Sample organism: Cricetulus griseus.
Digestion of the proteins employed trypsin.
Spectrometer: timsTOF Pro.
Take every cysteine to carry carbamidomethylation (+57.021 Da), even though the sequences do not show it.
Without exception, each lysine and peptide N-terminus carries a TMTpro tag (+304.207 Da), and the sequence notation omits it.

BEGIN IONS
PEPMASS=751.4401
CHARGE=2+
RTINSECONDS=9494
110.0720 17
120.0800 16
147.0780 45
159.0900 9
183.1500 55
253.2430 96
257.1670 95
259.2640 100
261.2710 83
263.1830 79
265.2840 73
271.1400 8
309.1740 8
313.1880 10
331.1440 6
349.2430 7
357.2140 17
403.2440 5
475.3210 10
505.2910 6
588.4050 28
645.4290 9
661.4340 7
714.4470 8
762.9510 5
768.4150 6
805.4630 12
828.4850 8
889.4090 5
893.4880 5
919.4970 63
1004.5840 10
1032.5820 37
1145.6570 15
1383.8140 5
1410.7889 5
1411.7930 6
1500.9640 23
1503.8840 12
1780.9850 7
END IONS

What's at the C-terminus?
Glutamine [Q].

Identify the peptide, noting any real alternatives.
GLLGCNIIPLQ
How sure: very strong, 99%

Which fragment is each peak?
147.0780 (y1 +Q) | 357.2140 (y3 +PL) | 475.3210 (b2 +GL) | 588.4050 (b3 +L) | 645.4290 (b4 +G) | 805.4630 (b5 +C) | 919.4970 (b6 +N) | 1032.5820 (b7 +I) | 1145.6570 (b8 +I) | 1004.5840 (a7) | 331.1440 (LGC internal)

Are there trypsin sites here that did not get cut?
No site was missed.